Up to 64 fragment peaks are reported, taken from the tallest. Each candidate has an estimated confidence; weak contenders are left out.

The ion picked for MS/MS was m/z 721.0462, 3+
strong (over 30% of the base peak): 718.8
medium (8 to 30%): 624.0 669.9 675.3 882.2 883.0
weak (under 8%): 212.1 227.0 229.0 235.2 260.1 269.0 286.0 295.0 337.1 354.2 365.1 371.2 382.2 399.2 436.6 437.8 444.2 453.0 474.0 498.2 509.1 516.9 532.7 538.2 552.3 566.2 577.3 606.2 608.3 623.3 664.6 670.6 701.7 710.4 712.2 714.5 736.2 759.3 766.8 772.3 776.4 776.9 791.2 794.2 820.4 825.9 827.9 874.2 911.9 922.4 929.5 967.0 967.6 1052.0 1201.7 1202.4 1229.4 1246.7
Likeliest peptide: NNGLLVDPHDQQAISDALLK - 99%
Elemental formula: C93H153N27O32
Mass error: -0.3 ppm
Share of listed intensity explained: 46%
Cleavages seen: 10 of 19
Peptide ends: one end was not made by the enzyme
Order taken from the database: L5-D7, Q11-A13, I14-D16, A17-L18, L19-K20
Explained peaks:
ion	m/z
y13^2	718.8
y16^2	882.2
y12^2	669.9
b3	286.0
b4	399.2
b2	229.0
y11	1201.7
y2	260.1
y4	444.2
b10^2	538.2
y7	759.3
y18^2	967.0

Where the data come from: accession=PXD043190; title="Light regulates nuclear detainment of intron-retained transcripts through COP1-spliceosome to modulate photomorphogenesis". Material from Arabidopsis thaliana was analysed. Sample conditions: genotype: DCS5 overexpression (YFP tag); treatment: immunoprecipitation bait DCS5 (YFP tag). Proteolytic enzyme: trypsin. Precursors were fragmented using HCD; instrument: Orbitrap Fusion. Fragment tolerance: 0.5 m/z.